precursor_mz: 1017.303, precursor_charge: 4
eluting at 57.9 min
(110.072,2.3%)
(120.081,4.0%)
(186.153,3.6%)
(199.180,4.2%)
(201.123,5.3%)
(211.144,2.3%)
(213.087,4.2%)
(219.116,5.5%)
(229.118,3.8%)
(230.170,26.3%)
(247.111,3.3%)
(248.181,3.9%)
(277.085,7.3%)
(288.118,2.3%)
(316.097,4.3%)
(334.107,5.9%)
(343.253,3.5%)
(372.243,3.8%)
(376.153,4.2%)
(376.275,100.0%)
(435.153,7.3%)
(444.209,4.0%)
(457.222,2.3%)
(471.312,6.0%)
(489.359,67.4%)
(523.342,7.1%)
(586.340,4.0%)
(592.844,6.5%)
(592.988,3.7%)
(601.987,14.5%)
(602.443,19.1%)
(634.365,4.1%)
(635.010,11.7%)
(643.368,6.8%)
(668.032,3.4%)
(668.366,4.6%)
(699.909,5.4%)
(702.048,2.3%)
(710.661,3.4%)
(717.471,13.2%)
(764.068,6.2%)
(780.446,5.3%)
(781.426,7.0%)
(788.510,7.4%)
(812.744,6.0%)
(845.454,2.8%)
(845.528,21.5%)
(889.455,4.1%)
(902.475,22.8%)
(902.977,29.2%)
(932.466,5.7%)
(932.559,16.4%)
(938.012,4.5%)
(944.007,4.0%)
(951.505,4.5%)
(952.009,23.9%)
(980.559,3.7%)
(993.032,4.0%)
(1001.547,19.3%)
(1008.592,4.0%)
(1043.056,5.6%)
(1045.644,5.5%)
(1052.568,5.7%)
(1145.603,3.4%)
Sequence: unassigned
Observed mass: 4065.183 Da

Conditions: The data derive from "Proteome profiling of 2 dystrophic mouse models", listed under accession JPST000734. Sample species: Mus musculus. Experimental condition: strain: C57BL/6 background; material: tibialis anterior muscle; health: mixed: healthy and Duchenne muscular dystrophy models; multiplexed genotypes: wild type, mdx, mdx52 (3 mice each); fraction: IEF fraction 58. The peptides result from digestion with trypsin. Fragmentation by HCD; spectra measured on Q Exactive.